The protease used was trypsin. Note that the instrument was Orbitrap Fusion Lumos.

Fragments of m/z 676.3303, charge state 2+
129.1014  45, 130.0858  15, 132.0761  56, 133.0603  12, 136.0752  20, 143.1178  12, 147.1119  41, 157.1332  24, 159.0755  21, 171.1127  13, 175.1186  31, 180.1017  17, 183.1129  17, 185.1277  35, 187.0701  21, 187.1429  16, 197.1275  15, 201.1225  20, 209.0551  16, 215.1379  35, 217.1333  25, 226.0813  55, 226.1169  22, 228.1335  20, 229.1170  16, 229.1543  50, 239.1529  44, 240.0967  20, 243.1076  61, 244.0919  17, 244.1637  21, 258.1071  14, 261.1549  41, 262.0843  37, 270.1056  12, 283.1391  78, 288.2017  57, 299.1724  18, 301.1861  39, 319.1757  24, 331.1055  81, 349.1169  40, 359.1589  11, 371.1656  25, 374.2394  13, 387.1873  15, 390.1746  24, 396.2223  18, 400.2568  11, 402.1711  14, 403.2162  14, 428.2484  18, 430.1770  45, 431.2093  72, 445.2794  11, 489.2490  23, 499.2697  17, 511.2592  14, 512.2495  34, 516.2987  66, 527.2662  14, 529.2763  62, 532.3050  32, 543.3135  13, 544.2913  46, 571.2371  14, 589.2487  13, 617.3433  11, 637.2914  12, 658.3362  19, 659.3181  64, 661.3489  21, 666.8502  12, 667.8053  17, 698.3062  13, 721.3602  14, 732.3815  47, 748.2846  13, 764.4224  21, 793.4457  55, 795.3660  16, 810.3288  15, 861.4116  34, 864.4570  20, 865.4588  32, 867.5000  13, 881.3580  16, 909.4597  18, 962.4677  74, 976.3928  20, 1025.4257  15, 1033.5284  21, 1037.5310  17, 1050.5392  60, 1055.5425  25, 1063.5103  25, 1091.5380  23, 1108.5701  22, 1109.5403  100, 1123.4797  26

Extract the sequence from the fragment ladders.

A neutral mass of 1350.646 Da follows from the precursor at m/z 676.3303 with charge 2+.

y series (read from the C-terminus; start 19.018, water plus a proton):
y1 147.1119: +128.0941 = K
y2 261.1549: +114.0430 = N
y3 374.2394: +113.0845 = L/I
y4 445.2794: +71.0400 = A
y5 532.3050: +87.0256 = S
y6 661.3489: +129.0439 = E
y7 732.3815: +71.0326 = A
y9 962.4677: +230.0862 = a mass that would fit E + T
y10 1109.5403: +147.0726 = F
Last y ion to whole peptide (MH+): 242.11 = a mass that would fit E + L/I, or N + Q

The b ions, taken from the N-terminus, build up from a proton (1.007):
b2 243.1076: +242.1003 = a mass that would fit N + Q
b3 390.1746: +147.0670 = F

Putting the steps together: [gap 242.1003]F[gap 230.0862]AESALNK. This is not a full sequence. Read L as L or I.

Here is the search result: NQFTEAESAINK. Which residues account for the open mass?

242.1003 = NQ (calculated 242.102)
230.0862 = TE (calculated 230.090)
Peptide mass: 1350.642 Da (calculated).

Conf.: secure, 99%
Fragment ions: 129.10 = y1-H2O, 130.09 = y1-NH3, 147.11 = y1, 226.08 = b2-NH3, 243.11 = b2, 261.15 = y2, 374.24 = y3, 390.17 = b3, 428.25 = y4-NH3, 431.21 = y8++, 445.28 = y4, 532.31 = y5, 661.35 = y6, 667.81 = p-NH3++, 732.38 = y7, 962.47 = y9, 1091.54 = y10-H2O, 1109.54 = y10